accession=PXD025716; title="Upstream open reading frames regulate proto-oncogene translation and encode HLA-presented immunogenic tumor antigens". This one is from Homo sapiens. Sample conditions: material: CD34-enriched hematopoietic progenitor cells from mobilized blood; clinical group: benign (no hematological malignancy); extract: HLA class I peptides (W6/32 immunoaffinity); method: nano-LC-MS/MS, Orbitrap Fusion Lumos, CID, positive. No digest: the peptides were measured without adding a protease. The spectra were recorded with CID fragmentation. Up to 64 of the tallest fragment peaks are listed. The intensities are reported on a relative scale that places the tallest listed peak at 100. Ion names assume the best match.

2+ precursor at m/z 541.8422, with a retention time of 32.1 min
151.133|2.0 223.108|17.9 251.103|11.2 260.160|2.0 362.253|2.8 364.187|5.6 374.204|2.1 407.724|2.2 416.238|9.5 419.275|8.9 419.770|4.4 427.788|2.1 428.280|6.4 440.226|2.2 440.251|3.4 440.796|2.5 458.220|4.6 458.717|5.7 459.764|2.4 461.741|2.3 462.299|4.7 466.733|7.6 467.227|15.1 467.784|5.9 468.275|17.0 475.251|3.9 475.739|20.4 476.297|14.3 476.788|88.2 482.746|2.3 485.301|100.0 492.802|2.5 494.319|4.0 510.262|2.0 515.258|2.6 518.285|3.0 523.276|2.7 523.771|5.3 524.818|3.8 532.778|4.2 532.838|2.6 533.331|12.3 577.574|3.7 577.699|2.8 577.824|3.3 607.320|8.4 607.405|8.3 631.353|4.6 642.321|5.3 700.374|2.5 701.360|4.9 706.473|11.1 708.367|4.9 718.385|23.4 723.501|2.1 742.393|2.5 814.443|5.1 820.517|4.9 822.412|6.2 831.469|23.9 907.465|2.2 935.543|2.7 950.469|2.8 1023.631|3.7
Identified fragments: 723.501 b6+; 362.253 b6++; 419.275 b7++ +N; 476.297 b8++ +N; 494.319 b4-NH3+; 607.405 b5-NH3+; 706.473 b6-NH3+; 820.517 b7-NH3+; 467.784 b8-NH3++; 532.838 precursor-H2O++; 533.331 precursor-NH3++
Best hit: RRVVLVNNI (prob. 0.90)
Modifications: none
Elemental formula: C47H87N17O12
Theoretical neutral mass: 1081.6720 Da
Precursor mass error: -2.0 ppm
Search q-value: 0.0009
From protein: SNARE-associated protein Snapin (SNAPIN, O95295)
Position in protein: 90-98
Stretches of unproven order: R1-V6